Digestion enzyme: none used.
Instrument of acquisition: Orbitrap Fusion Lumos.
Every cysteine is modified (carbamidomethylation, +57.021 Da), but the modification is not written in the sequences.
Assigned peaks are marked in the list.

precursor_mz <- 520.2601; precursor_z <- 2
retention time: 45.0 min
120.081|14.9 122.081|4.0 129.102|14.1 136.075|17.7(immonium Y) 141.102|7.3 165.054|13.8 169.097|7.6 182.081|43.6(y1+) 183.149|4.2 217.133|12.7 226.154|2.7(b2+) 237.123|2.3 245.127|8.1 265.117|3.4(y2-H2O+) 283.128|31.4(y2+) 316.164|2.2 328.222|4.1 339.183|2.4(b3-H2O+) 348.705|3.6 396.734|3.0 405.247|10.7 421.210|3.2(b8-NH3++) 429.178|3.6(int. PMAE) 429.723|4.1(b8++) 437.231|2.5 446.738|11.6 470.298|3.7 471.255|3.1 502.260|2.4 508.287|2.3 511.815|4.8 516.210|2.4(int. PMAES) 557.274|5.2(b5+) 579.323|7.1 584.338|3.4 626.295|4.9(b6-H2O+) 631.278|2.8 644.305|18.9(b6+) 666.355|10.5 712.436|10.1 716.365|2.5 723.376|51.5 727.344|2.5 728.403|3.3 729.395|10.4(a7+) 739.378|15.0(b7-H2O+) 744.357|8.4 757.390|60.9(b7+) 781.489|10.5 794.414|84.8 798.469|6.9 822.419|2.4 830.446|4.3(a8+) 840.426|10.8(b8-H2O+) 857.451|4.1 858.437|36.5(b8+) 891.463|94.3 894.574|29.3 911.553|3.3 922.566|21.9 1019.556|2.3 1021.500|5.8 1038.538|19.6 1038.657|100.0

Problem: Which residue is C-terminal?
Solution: Tyrosine, Y.

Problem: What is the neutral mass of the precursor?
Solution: The calculation (m/z − 1.00728) × 2 returns 1038.506 Da.

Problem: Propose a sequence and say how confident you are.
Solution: KPMAESITY (99%)